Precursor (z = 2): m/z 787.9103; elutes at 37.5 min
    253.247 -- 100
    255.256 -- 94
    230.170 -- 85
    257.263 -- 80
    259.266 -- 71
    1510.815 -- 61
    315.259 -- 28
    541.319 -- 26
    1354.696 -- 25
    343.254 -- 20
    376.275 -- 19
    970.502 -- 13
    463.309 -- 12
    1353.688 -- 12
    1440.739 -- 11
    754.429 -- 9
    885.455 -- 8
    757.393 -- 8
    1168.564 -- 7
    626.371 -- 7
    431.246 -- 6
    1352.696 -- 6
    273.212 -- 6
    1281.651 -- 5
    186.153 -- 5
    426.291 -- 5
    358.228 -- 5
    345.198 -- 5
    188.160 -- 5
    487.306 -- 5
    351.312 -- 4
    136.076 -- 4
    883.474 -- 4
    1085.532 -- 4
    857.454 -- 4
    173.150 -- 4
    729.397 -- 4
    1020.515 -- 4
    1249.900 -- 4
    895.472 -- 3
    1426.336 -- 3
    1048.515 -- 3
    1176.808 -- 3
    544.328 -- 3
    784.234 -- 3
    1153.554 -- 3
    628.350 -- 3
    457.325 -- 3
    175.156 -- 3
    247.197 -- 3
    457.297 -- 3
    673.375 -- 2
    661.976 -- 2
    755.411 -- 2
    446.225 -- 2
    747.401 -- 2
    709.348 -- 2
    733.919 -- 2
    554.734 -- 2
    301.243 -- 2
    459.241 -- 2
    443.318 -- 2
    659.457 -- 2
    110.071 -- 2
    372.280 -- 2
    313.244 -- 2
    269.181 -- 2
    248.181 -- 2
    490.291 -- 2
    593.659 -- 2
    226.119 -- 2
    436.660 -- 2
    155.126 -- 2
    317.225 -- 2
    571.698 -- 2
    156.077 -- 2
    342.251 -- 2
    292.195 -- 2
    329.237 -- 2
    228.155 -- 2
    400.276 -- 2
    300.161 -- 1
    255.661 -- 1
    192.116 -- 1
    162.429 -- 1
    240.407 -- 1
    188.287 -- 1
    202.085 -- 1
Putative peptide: (+229.16)-LM(+15.99)DSEQYSK(+229.16)
Chance of being right: 0.90
Modified residues: a TMT 6/10/11-plex tag on the N-terminus, oxidation on M2 and a TMT 6/10/11-plex tag on K9
Molecular formula: C62[13C]8H113N13[15N]2O23S
Calculated monoisotopic mass: 1573.8064 Da
Precursor mass error: -0.2 ppm
Bonds covered: 8 of 8
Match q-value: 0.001
Protein match: Glycine cleavage system H protein (KIW84_073349, A0A9D4ZVG3)
Position in protein: 138-146
Measured neutral mass: 1573.806 Da
Order not fixed by the main ion series: none
Interpreted peaks:
immonium Y	136.08
intact tag	230.17
a1	315.26
b1	343.25
y1	376.28
b2-CH4SO	426.29
y2	463.31
b2	490.29
b3-CH4SO	541.32
y3	626.37
b4-CH4SO	628.35
y4	754.43
b5-CH4SO	757.39
y5	883.47
b6-CH4SO	885.46
y6	970.50
b7-CH4SO	1048.52
y7	1085.53
y8-CH4SO	1168.56

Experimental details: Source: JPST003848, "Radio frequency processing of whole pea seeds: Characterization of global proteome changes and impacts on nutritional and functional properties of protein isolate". The sample was taken from Lathyrus oleraceus subsp. oleraceus. Sample details: material: seed protein isolate. Digestion enzyme: trypsin. The instrument was Q Exactive.